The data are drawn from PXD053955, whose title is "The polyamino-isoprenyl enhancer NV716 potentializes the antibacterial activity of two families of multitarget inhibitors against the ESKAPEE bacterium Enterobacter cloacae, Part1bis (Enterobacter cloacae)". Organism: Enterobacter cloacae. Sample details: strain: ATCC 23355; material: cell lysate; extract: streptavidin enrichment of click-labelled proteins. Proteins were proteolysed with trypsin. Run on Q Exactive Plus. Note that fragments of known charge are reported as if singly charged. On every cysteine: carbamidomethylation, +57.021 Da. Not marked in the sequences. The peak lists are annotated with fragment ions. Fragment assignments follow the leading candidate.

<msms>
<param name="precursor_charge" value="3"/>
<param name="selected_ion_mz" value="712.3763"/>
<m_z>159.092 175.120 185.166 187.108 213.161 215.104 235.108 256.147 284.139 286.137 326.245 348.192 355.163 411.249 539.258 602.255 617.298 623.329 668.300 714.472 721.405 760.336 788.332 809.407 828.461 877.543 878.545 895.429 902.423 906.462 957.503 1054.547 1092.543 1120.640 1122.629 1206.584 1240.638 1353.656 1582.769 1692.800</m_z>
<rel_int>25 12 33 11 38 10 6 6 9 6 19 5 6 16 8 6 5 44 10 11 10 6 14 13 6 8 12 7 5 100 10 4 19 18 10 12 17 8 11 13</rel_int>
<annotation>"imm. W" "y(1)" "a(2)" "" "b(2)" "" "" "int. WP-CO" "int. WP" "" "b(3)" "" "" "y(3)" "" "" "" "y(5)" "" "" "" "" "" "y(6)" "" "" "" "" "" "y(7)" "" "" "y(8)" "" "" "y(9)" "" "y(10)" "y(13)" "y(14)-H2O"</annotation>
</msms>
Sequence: VLLVQGTAFNWPWPDHVR, 0.99
Modified residues: none
Formula: C102H147N27O24
Mass error: -1.9 ppm
Matched intensity: 64%
Bonds covered: 11 of 17
Residues the ladder does not order: V1-L2, V4-Q5, G6-A8, P14-D15, H16-V17